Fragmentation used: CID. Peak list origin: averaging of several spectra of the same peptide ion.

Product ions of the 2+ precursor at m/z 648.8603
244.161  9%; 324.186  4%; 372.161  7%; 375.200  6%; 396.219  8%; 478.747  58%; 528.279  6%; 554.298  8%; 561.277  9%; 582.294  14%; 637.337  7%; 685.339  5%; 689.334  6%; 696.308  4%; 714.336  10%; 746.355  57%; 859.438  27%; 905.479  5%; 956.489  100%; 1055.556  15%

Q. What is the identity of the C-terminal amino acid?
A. Lysine, K.

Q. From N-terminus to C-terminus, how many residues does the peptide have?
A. Peptide length = 11 residues.

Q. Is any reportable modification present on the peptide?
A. Modifications to report: none.

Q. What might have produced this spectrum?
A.
- QLVPLGQWMPK, probability 0.99

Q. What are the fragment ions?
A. y2 at 244.161 | y3 at 375.200 | y4 at 561.277 | y5 at 689.334 | y6 at 746.355 | y7 at 859.438 | y8 at 956.489 | y8++ at 478.747 | y9 at 1055.556 | y9++ at 528.279 | b3-NH3 at 324.186 | b8-NH3 at 905.479 | internal GQW at 372.161 | internal PLGQ at 396.219 | internal PLGQW at 582.294

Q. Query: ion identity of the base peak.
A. The peak at m/z 956.489 is assigned to y8, which represents the last 8 residues (PLGQWMPK), charge 1+.

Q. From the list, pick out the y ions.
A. y2, y3, y4, y5, y6, y7, y8 and y9.

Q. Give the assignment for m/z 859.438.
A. The identity of the m/z 859.438 peak is y7: the last 7 residues (LGQWMPK), charge 1+.